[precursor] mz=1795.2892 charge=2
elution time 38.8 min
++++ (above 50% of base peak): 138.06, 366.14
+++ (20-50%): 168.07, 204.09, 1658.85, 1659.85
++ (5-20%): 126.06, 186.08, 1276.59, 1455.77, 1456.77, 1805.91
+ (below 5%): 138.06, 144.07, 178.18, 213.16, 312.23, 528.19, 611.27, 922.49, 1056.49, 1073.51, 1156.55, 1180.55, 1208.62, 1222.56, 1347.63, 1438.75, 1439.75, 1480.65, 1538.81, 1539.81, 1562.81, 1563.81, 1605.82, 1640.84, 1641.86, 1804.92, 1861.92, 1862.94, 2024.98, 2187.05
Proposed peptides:
1) VLVAPPSEEANTTK, glycosylated (about 2134 Da of glycan, composition uncertain): 90%
Observed mass: 3588.564 Da
Assignments:
138.06 oxonium HexNAc fragment
366.14 oxonium HexHexNAc
204.09 oxonium HexNAc
168.07 oxonium HexNAc-2H2O
1659.85 Y1 13C
1658.85 Y1
186.08 oxonium HexNAc-H2O
1456.77 Y0 13C
1455.77 Y0
1805.91 Y1+Fuc 13C
1056.49 y10-NH3
1073.51 y10
1804.92 Y1+Fuc
144.07 oxonium HexNAc fragment
1862.94 Y2 13C
528.19 oxonium Hex2HexNAc
312.23 b3
213.16 b2
1861.92 Y2
611.27 internal-PPSEEA
1208.62 b12
922.49 b9

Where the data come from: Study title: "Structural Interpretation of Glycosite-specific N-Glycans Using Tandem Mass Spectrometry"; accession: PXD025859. Recorded for this sample: organism: Mus musculus; material: brain; treatment: sialidase. The protein sample was treated with trypsin for digestion. Data were collected with HCD fragmentation on Orbitrap Fusion Lumos.